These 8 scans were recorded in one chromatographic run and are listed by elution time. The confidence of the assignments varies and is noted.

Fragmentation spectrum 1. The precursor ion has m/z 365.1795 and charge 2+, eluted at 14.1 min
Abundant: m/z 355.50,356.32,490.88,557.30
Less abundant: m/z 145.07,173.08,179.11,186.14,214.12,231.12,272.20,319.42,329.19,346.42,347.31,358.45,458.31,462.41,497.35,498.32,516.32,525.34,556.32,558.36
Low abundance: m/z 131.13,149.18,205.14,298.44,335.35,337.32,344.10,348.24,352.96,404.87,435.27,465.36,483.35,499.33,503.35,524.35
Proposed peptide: unassigned

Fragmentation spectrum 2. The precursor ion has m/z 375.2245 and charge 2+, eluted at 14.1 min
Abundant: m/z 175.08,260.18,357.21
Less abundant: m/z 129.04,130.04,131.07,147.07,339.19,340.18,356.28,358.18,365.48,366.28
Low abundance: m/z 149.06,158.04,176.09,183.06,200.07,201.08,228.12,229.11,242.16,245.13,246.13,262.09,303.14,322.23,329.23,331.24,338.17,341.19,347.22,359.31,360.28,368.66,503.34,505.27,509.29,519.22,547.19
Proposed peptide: not identified

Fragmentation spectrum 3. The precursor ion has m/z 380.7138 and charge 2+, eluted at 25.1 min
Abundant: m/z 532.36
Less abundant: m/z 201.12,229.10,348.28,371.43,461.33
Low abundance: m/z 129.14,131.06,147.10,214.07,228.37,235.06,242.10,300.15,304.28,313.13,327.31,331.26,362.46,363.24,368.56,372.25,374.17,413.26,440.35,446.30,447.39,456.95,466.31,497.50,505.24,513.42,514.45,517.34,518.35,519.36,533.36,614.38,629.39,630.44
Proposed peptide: DIALSNK (likely, 70%) or none of these (unlikely, 30%)
Ion assignments:
532.36  y5
201.12  a2
229.10  b2
371.43  precursor-H2O(2+)
461.33  y4
348.28  y3
300.15  b3
413.26  b4
514.45  y5-H2O
614.38  b6
533.36  y5 iso1

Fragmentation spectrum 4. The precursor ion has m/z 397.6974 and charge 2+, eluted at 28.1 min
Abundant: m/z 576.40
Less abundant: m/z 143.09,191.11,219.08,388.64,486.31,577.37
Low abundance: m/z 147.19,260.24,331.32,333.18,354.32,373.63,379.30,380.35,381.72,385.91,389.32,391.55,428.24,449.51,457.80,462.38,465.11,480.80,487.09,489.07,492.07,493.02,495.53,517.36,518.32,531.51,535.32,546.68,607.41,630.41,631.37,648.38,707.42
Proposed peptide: SMNMALK (probable, 95%)
Stretches of unproven order: none
Ion assignments:
576.40  y5
191.11  a2
388.64  precursor-H2O(2+)
219.08  b2
577.37  y5 iso1
462.38  y4
648.38  b6
707.42  y6
147.19  y1
331.32  y3
260.24  y2
354.32  y6(2+)
535.32  b5
333.18  b3
630.41  b6-H2O
517.36  b5-H2O

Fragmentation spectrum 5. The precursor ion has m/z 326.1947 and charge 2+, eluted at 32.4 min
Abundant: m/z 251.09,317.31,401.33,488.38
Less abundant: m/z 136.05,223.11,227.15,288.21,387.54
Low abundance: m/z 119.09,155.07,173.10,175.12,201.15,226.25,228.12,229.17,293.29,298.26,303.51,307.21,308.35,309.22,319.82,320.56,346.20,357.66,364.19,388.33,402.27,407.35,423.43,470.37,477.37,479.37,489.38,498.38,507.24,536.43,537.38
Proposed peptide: no peptide assigned

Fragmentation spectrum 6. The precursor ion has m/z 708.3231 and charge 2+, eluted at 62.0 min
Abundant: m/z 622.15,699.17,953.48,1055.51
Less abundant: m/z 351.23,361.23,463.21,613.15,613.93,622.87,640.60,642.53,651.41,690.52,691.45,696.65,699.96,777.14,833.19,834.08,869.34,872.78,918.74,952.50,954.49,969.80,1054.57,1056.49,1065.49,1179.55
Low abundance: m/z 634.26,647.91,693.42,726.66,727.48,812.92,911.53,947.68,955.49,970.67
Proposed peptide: unknown

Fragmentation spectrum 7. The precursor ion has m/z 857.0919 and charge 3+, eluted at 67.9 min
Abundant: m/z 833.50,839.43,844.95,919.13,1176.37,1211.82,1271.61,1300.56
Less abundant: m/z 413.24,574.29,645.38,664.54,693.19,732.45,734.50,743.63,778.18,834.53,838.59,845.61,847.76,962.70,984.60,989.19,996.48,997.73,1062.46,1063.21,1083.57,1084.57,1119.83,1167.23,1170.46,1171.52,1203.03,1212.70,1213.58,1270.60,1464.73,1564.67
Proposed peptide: unassigned

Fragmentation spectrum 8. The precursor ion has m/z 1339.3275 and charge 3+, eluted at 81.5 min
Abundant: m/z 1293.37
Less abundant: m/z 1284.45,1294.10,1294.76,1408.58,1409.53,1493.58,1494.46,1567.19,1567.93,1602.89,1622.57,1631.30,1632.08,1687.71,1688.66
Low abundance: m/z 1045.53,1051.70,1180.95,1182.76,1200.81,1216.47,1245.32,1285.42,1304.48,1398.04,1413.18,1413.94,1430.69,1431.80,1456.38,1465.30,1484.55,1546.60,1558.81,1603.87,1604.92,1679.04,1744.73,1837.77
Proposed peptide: no reliable match

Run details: The sample was obtained from Clostridioides difficile 630. The sample: strain: 630Δerm; material: cells; extract: cytosolic protein fraction; medium: brain heart infusion (BHI) complex medium; time: late exponential phase; internal standard: 15N-labelled cells grown on 15N-CDCM. The digesting enzyme was trypsin. Peptides were fragmented with CID and the spectra were recorded on LTQ Orbitrap Velos. Fragment tolerance: 0.5 m/z.